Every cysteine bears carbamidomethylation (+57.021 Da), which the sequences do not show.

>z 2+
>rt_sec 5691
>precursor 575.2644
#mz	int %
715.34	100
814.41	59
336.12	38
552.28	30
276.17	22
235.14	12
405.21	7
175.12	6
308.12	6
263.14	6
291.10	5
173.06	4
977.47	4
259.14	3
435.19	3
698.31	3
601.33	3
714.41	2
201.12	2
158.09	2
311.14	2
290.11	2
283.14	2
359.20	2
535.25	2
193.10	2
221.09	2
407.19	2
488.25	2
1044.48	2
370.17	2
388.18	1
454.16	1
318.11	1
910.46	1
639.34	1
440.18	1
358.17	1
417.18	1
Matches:
  DGYVYFETR (very strong)
Modified residues: none
From protein: Large ribosomal subunit protein bL27 (rpmA, O67650)
Location: 64-72
Annotation: 175.12 [y1]; 276.17 [y2]; 405.21 [y3]; 552.28 [y4]; 715.34 [y5]; 358.17 [y5 2+]; 814.41 [y6]; 977.47 [y7]; 173.06 [b2]; 336.12 [b3]; 435.19 [b4]; 158.09 [y1-NH3]; 259.14 [y2-NH3]; 388.18 [y3-NH3]; 535.25 [y4-NH3]; 698.31 [y5-NH3]; 318.11 [b3-H2O]; 417.18 [b4-H2O]; 308.12 [a3]; 407.19 [a4]; 193.10 [int. GY-CO]; 221.09 [int. GY]; 235.14 [int. YV-CO]; 263.14 [int. YV]; 283.14 [int. YF-CO]; 311.14 [int. YF]; 440.18 [int. YFE]

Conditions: This one is from Aquifex aeolicus. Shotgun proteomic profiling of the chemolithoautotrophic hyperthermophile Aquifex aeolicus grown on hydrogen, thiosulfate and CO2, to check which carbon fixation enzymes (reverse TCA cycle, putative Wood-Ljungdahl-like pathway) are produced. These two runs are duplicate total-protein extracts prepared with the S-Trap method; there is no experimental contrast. The proteins were cleaved with trypsin. Acquisition: HCD on Q Exactive.